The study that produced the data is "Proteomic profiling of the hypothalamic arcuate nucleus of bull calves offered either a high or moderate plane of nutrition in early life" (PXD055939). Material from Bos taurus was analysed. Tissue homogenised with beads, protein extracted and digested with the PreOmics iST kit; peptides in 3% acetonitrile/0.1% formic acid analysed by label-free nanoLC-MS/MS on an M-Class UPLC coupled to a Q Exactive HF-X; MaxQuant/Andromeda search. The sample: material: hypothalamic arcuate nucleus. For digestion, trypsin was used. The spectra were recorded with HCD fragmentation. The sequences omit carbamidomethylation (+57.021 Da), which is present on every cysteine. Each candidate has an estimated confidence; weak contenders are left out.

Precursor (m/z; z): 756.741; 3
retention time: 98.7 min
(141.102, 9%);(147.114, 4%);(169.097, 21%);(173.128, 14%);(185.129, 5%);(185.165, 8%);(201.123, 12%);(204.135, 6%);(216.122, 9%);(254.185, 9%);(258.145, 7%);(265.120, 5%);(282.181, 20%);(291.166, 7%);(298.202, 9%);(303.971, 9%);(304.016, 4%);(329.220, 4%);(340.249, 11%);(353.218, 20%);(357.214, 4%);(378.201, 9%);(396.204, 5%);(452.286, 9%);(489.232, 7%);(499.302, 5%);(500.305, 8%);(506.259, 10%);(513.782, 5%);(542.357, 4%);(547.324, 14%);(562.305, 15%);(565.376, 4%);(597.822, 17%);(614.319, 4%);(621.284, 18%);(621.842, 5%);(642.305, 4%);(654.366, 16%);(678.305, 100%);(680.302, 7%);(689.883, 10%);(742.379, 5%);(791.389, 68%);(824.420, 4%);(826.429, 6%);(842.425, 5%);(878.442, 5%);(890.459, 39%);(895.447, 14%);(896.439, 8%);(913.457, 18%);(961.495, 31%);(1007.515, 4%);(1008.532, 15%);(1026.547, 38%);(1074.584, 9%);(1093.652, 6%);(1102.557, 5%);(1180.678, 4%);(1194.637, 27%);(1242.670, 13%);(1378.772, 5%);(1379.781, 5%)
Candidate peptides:
1) SLGVEQDLALPAIAVIGDQSSGK | 99%
PTMs: none
Chemical formula: C98H166N26O35
Explained intensity: 75%
Cleavages seen: 18 of 22
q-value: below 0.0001
Species: Bos taurus
Neutral mass: 2267.201 Da
Interpreted peaks: 141.102 int PA-28; 147.114 y1; 169.097 int PA; 173.128 a2; 185.129 int LA; 201.123 b2; 204.135 y2; 258.145 b3; 282.181 int ALP; 291.166 y3; 329.220 a4; 353.218 int ALPA; 357.214 b4; 378.201 y4; 396.204 y8^2; 452.286 int PAIAV; 489.232 y5-17; 506.259 y5; 565.376 int PAIAVI; 614.319 b6; 621.284 y6; 621.842 y13^2; 678.305 y7; 791.389 y8; 824.420 b8-18; 842.425 b8; 890.459 y9; 895.447 b9-18; 896.439 b9-17; 913.457 b9; 961.495 y10; 1008.532 b10-18; 1026.547 b10; 1074.584 y11; 1194.637 b12; 1242.670 y13; 1378.772 b14; 1379.781 b14+i